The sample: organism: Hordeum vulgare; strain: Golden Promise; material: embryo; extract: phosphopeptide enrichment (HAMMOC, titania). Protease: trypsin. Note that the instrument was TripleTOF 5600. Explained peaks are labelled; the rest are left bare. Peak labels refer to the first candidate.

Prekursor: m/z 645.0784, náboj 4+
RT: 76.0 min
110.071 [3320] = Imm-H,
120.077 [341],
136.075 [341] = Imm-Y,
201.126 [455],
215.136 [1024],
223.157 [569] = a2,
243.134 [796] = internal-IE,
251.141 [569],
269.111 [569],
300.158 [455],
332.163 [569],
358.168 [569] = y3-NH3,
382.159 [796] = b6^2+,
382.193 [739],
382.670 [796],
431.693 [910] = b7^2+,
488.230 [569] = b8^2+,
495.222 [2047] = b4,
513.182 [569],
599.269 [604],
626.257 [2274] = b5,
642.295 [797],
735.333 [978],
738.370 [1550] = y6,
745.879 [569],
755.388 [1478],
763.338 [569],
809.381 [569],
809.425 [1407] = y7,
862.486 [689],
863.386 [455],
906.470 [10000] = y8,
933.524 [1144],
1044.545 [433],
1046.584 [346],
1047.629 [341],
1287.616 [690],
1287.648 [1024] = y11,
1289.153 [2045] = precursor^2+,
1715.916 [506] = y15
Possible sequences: {"HIEDMHVLITTPFHPAYVTAER": "fairly confident, 90%"}
Elemental formula: C117H177N31O33S
Monoisotopic mass: 2576.2846 Da
Precursor error: -0.0 ppm
Bond coverage: 9 of 21
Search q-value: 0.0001
Residues whose order the peaks leave open: H1-D4, I9-T11, P12-H14, Y17-R22